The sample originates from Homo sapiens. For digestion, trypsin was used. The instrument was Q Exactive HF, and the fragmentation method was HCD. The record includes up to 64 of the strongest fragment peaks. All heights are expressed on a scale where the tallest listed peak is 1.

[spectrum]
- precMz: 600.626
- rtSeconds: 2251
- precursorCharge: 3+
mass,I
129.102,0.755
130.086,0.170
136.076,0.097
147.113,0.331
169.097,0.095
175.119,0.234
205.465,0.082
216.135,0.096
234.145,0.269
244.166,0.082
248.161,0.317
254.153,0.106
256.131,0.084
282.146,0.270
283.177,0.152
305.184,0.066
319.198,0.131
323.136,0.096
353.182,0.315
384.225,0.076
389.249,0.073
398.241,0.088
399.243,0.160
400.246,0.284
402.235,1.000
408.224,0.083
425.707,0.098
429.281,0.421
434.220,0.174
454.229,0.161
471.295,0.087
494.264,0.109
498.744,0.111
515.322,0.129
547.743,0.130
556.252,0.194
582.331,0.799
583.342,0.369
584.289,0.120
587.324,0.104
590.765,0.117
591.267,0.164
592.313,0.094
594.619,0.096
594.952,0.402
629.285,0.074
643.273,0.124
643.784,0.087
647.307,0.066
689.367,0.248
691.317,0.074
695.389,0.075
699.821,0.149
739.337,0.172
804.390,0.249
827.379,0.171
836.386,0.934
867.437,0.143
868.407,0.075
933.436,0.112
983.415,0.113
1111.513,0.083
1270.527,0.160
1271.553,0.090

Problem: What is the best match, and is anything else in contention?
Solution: KPRPSEGDEDC(pam)LPASK (90%)

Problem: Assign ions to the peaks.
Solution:
y1 147.11
y2 234.15
y3 305.18
y4 402.24
y5 515.32
y6 689.37
y7 804.39
y8 933.44
y15^2+ 836.39
b6 695.39
b8 867.44
b8^2+ 434.22
b9^2+ 498.74
b10 1111.51
b10^2+ 556.25
b11^2+ 643.27
b12^2+ 699.82
b15^2+ 827.38
y1-18 129.10
y1-17 130.09
y2-18 216.14
y4-18 384.23
b8-17^2+ 425.71
b10-17^2+ 547.74
b12-17^2+ 691.32
b13-18^2+ 739.34
prec-18^3+ 594.62
prec-17^3+ 594.95
internal PA 169.10
internal PAS 256.13

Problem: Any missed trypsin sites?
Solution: Zero missed sites.

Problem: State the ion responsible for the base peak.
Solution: m/z 402.235 is labelled y4, which refers to the last 4 residues (PASK), charge 1+.

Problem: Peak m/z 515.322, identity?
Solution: At m/z 515.322 the ion is y5, which denotes the last 5 residues (LPASK), charge 1+.